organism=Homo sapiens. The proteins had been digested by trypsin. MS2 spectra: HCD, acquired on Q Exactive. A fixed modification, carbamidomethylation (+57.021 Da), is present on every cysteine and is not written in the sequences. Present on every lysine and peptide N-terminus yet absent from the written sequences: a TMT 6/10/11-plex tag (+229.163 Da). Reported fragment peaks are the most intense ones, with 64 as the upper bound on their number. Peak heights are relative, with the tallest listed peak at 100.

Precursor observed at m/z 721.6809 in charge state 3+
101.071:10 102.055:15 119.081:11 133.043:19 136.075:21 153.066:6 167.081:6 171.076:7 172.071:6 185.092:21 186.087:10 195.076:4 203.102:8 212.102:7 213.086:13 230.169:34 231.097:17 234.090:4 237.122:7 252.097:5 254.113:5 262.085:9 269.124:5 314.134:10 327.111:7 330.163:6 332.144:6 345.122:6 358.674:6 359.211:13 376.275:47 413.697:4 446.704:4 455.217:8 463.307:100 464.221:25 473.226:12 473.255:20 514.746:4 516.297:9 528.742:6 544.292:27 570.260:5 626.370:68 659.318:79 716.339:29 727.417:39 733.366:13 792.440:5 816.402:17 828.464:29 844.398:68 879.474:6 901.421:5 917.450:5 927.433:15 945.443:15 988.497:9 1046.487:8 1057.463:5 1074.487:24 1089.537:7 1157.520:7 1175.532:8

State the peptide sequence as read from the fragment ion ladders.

Since the precursor at m/z 721.6809 has charge 3+, its neutral mass is 2162.021 Da.

In the y series, reading runs from the C-terminus and begins at water plus a proton (19.018):
y1 376.275: +357.257 = K(+229.16)
y2 463.307: +87.032 = S
y3 626.370: +163.063 = Y
y4 727.417: +101.047 = T
y5 828.464: +101.047 = T
y6 988.497: +160.033 = C(+57.02)
y7 1089.537: +101.040 = T
Last y ion to whole peptide (MH+): 1073.49 = unidentified residues

The b ions, taken from the N-terminus, build up from a proton (1.007):
b1 359.211: +358.204 = E with the terminal +229.16
b2 473.255: +114.044 = N
b3 544.292: +71.037 = A
b4 659.318: +115.026 = D
b5 716.339: +57.021 = G
b6 844.398: +128.059 = Q
b7 945.443: +101.045 = T
b8 1074.487: +129.044 = E
b9 1175.532: +101.045 = T

Record: peptide ENADGQTETCTTYSK, matched; mass 2162.020 Da, calculated.

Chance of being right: 99%
Peak labels: 376.275: y1, 463.307: y2, 626.370: y3, 727.417: y4, 828.464: y5, 988.497: y6, 1089.537: y7, 359.211: b1, 473.255: b2, 544.292: b3, 659.318: b4, 716.339: b5, 844.398: b6, 945.443: b7, 1074.487: b8, 1175.532: b9, 927.433: b7-H2O, 1057.463: b8-NH3, 1157.520: b9-H2O, 516.297: a3, 816.402: a6, 917.450: a7, 1046.487: a8, 185.092: internal TT-H2O, 186.087: internal NA, 203.102: internal TT, 213.086: internal TE-H2O, 231.097: internal TE, 234.090: internal TC-CO, 262.085: internal TC, 314.134: internal TET-H2O, 332.144: internal TET, 101.071: imm. Q, 102.055: imm. E, 133.043: imm. C(cam), 136.075: imm. Y, 230.169: tag ion